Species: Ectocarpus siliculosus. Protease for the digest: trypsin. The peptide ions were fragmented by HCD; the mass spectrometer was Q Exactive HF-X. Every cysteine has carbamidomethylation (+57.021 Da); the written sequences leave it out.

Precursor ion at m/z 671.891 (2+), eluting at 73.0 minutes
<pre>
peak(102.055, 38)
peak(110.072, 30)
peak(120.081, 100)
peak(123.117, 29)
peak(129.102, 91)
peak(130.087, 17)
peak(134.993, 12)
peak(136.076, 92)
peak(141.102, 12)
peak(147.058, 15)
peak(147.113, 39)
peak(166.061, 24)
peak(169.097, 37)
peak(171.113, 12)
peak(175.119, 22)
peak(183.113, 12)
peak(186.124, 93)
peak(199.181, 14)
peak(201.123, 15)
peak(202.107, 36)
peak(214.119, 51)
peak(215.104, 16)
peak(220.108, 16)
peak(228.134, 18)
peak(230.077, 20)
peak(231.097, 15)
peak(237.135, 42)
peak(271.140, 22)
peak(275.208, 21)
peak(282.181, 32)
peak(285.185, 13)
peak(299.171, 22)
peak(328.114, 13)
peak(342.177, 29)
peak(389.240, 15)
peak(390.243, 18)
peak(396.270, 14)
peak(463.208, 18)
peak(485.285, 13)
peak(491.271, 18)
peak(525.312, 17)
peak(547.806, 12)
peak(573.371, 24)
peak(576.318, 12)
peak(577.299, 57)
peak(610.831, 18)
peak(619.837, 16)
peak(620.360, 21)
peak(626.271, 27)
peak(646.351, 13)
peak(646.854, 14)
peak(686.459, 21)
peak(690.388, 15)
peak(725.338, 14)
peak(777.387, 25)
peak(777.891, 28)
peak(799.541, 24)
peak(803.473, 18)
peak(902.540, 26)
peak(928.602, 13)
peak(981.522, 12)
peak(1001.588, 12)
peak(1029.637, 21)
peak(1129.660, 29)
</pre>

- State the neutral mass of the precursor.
  The expression (m/z − 1.00728) × 2 evaluates to 1341.767 Da.

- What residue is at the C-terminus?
  That is lysine (K).

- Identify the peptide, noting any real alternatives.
  * NVGAVVILPEGFK: 99%

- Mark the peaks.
  imm(E) = 102.055, imm(F) = 120.081, y1-H2O = 129.102, y1-NH3 = 130.087, y1 = 147.113, a2 = 186.124, b2 = 214.119, internal-VGA = 228.134, b3 = 271.140, b4 = 342.177, y5 = 577.299, y6 = 690.388, y7 = 803.473, y8 = 902.540, y11 = 1129.660

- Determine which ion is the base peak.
  Identity of m/z 120.081: imm(F) - the immonium ion of phenylalanine.

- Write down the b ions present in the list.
  b2, b3 and b4.